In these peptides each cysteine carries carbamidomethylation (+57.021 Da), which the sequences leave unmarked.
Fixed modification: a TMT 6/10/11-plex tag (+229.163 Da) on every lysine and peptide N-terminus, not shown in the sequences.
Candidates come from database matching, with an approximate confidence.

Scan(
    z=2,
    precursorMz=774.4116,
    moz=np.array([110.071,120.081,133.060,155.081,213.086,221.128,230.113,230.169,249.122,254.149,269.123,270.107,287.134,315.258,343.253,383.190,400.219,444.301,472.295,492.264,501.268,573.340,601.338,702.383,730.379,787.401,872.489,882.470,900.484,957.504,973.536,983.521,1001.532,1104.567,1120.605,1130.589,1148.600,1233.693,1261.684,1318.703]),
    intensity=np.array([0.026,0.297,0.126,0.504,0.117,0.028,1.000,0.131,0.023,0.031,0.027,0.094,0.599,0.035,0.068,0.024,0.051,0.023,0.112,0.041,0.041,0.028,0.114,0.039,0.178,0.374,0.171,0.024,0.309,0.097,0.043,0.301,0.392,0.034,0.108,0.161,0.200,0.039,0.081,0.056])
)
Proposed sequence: LEEEGITFIGPN (almost certain)
PTMs: only the fixed ones; Molecular formula: C67[13C]4H111N14[15N]O23; Mass error: +0.3 ppm; Share of listed intensity explained: 96%; Source protein: Propionyl-CoA carboxylase alpha chain, mitochondrial (NEMVEDRAFT_v1g171935, A7SLP5); Location: 142-153; Taxon: Nematostella vectensis; Order not fixed by the main ion series: none
Explained peaks:
120.08,imm. F
133.06,y1
155.08,GP internal
213.09,y2-NH3
221.13,TF-CO internal
230.11,y2
230.17,tag ion
249.12,TF internal
269.12,y3-H2O
270.11,y3-NH3
287.13,y3
315.26,a1
343.25,b1
383.19,y4-NH3
400.22,y4
444.30,a2
472.30,b2
573.34,a3
601.34,b3
702.38,a4
730.38,b4
787.40,b5
872.49,a6
882.47,b6-H2O
900.48,b6
973.54,a7
983.52,b7-H2O
1001.53,b7
1120.61,a8
1130.59,b8-H2O
1148.60,b8
1233.69,a9
1261.68,b9
1318.70,b10

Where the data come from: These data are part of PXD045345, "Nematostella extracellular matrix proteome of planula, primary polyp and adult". Species: Nematostella vectensis. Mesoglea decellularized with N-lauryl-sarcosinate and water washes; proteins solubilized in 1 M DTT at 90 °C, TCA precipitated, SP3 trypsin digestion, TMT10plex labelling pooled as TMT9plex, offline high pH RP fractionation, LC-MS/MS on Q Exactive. Sample details: material: decellularized mesoglea (extracellular matrix). Digestion: trypsin. The experiment used Q Exactive as its mass spectrometer.